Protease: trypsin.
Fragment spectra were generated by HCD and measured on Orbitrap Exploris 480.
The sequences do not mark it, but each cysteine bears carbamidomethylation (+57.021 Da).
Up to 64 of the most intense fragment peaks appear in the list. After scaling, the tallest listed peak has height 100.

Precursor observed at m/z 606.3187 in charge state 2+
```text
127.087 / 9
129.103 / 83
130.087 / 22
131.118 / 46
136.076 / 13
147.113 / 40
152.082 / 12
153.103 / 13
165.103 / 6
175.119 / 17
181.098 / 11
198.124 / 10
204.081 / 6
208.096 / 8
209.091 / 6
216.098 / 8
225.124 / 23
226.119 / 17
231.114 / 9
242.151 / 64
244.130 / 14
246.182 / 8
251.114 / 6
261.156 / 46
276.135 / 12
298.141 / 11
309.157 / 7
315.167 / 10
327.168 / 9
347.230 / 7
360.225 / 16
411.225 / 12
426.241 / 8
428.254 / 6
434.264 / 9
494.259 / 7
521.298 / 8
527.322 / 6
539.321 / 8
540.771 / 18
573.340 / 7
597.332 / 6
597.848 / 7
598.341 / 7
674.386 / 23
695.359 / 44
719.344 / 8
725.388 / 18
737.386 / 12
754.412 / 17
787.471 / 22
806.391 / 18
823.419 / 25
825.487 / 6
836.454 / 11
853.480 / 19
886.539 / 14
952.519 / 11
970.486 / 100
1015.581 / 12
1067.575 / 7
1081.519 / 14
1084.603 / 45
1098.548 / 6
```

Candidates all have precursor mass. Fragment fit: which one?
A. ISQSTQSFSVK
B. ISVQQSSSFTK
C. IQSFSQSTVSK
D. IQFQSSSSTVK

Candidate D: IQFQSSSSTVK.

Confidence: 99%
Peak labels: y1-18 (129.103), y1-17 (130.087), y1 (147.113), b2-17 (225.124), b2 (242.151), y2 (246.182), y3 (347.230), y4 (434.264), y5 (521.298), y10-18(2+) (540.771), y7 (695.359), y8-17 (806.391), y8 (823.419), y9 (970.486), y10-17 (1081.519), y10 (1098.548)